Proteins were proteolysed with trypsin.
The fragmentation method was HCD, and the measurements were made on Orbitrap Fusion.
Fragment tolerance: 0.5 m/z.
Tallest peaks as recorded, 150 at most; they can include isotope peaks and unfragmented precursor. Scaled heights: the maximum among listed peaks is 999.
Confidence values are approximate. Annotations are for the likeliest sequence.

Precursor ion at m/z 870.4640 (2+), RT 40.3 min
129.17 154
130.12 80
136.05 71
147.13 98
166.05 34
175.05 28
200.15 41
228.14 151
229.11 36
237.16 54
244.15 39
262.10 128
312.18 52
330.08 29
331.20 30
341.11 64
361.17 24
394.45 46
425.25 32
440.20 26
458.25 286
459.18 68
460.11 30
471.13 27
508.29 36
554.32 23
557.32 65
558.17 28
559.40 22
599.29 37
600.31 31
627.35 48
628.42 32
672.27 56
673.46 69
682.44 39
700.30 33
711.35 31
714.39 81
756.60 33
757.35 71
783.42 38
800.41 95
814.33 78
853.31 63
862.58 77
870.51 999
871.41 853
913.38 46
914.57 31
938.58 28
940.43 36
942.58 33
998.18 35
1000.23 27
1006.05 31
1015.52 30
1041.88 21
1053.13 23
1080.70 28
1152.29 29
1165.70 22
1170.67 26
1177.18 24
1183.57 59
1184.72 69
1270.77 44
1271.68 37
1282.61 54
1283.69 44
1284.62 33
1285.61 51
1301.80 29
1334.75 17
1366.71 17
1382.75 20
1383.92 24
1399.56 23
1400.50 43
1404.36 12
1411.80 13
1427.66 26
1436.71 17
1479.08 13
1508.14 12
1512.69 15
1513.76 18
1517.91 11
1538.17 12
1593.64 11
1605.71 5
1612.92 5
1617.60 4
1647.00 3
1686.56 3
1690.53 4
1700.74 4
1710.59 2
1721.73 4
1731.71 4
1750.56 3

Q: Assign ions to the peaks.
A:
y1 147.13
y2 262.10
y3 361.17
y4 458.25
y5 557.32
y6 672.27
y7 800.41
y8 913.38
y11 1270.77
y12 1399.56
y12²⁺ 700.30
y13 1512.69
b2 228.14
b3 341.11
b8 940.43
b10 1183.57
b11 1282.61
b14 1593.64
y1-H2O 129.17
y2-H2O 244.15
y4-H2O 440.20
y7-NH3 783.42
y12-NH3 1382.75
b10-H2O 1165.70
a2 200.15
y4 M+1 459.18
y5 M+1 558.17
y8 M+1 914.57
y11 M+1 1271.68
b11 M+1 1283.69

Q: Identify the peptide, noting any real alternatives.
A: INLEDNQIKDVPVDK (0.99)

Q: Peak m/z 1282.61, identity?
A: The ion at m/z 1282.61 is b11, corresponding to the first 11 residues (INLEDNQIKDV), charge 1+.

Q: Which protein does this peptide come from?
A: Leucine-rich repeat-containing protein 20 (lrrc20.L, A0A1L8FJW2), residues 121 to 135.